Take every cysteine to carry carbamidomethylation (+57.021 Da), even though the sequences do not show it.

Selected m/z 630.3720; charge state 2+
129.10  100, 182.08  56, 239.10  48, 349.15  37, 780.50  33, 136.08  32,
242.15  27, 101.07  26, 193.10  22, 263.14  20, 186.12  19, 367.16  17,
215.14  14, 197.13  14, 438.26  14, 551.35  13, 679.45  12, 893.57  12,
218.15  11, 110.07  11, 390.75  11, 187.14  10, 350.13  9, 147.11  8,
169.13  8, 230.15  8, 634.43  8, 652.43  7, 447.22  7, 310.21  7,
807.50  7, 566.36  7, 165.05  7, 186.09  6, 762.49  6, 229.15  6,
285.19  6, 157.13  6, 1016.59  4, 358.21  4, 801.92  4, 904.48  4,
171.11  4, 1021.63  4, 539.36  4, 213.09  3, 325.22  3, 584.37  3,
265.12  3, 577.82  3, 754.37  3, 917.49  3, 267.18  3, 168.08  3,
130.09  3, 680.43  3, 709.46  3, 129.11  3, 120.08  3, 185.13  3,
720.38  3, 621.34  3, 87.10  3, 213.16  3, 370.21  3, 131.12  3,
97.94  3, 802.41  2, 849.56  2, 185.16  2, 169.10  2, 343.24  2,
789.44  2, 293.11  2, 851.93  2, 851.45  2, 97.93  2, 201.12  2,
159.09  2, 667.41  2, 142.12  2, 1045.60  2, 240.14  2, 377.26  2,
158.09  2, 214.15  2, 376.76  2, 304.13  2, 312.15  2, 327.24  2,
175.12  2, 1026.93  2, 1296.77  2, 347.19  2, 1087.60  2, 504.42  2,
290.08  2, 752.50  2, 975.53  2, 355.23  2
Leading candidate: LTKPVIGAIQGY
How sure: 0.99
PTMs: none; Calculated mass: 1258.7285 Da; Precursor error: +0.7 ppm; Bonds covered: 9 of 11; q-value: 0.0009; From protein: Uncharacterized protein (NEMVEDRAFT_v1g175175, A7SWZ6); Position in protein: 123-134; Organism: Nematostella vectensis; Order not shown by the fragments: L1-T2, P4-V5
Matched peaks:
immonium Q: 101.07
immonium Y: 136.08
y1: 182.08
a2: 187.14
b2-H2O: 197.13
b2: 215.14
y2: 239.10
IGA internal: 242.15
PVI internal: 310.21
b3-H2O: 325.22
b3: 343.24
y3-H2O: 349.15
y3-NH3: 350.13
b7^2: 355.23
y3: 367.16
GAIQ internal: 370.21
b8^2: 390.75
b5: 539.36
PVIGAI internal: 551.35
b6-H2O: 634.43
b6: 652.43
b7: 709.46
a8: 752.50
b8-H2O: 762.49
b8: 780.50
b9: 893.57
y10: 1045.60

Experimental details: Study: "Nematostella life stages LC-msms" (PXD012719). Sample organism: Nematostella vectensis. The digesting enzyme was trypsin. The peptide ions were fragmented by HCD; the mass spectrometer was Q Exactive.